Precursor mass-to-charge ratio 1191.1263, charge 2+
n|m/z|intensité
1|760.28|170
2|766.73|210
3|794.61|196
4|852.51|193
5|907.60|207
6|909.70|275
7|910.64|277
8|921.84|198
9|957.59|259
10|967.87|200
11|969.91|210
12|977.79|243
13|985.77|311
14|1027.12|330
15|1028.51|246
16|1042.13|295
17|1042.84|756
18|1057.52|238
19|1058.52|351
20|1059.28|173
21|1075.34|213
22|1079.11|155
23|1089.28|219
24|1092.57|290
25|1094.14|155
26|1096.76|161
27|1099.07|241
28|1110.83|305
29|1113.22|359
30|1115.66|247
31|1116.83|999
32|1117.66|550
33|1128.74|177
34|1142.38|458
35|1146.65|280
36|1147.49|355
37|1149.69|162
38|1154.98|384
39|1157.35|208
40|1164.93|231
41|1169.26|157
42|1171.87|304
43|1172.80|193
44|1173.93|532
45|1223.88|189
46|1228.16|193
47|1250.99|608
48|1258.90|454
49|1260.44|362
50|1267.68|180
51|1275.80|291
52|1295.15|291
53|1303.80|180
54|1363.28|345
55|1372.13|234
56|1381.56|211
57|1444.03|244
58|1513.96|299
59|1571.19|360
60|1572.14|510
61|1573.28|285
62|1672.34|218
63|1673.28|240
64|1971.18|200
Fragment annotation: b9-NH3 794.61 | b11-H2O 921.84 | y8 957.59 | y20^2 985.77 | y9 1058.52 | y22^2 1099.07 | y10 1171.87 | y10 13C 1172.80 | y11 1258.90 | y12 1372.13 | y14 1513.96 | y15 1571.19
Rank 1: NALLGGALTGAALSLTDSNVTHER, probability 90%
Matched intensity: 18% | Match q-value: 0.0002 | Organism: Selaginella moellendorffii | Measured neutral mass: 2380.238 Da | Stretches of unproven order: N1-A2, G5-T9, D17-R24

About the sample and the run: Taxonomy: Selaginella moellendorffii. Sample conditions: run type: fraction series; material: green tissue; extract: native protein extract, size exclusion chromatography; fraction: SEC fraction 03. Proteolysis: trypsin. The spectra were recorded on Orbitrap Fusion Lumos. MS2 resolution: low (0.5 m/z tolerance).